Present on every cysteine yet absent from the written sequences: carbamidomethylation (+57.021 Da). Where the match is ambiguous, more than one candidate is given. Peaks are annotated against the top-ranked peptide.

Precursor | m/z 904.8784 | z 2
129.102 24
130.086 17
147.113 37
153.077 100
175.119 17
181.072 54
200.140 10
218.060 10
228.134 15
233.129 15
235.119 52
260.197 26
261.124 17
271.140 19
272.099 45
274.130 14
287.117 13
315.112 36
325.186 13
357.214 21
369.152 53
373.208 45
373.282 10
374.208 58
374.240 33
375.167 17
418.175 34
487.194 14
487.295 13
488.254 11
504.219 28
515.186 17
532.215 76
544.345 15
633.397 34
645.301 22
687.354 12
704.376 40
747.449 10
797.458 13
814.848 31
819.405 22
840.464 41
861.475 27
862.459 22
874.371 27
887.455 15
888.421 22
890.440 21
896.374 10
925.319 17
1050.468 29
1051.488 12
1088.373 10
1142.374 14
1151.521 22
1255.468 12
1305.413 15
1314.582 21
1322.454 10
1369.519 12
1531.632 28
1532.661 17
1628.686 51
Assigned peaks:
- 147.113: y1
- 260.197: y2
- 374.240: y3
- 544.345: y5
- 704.376: y6
- 819.405: y7
- 890.440: y8
- 1050.468: y9
- 1151.521: y10
- 1314.582: y11
- 1531.632: y13
- 1628.686: y14
- 814.848: y14²⁺
- 181.072: b1
- 129.102: y1-H2O
- 130.086: y1-NH3
- 357.214: y3-NH3
- 687.354: y6-NH3
- 153.077: a1
- 896.374: precursor-NH3²⁺
- 315.112: internal PGC
ID: [Carbamyl]-HPGCYTCADCGLNLK
Match confidence: 99%
Elemental formula: C73H113N23O25S3
Explained intensity: 40%
Taxon: Homo sapiens
Observed mass: 1807.742 Da
Residues the ladder does not order: G3-C4, G11-L12

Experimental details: Organism(s): Homo sapiens. Sample conditions: clinical group: histologically normal; time: adult; material: monocytes; extract: basic reversed-phase peptide fractionation; method: basic reversed-phase fractionation, LTQ Orbitrap Elite; fraction: 17. Proteins were digested with trypsin. Dissociation method: HCD.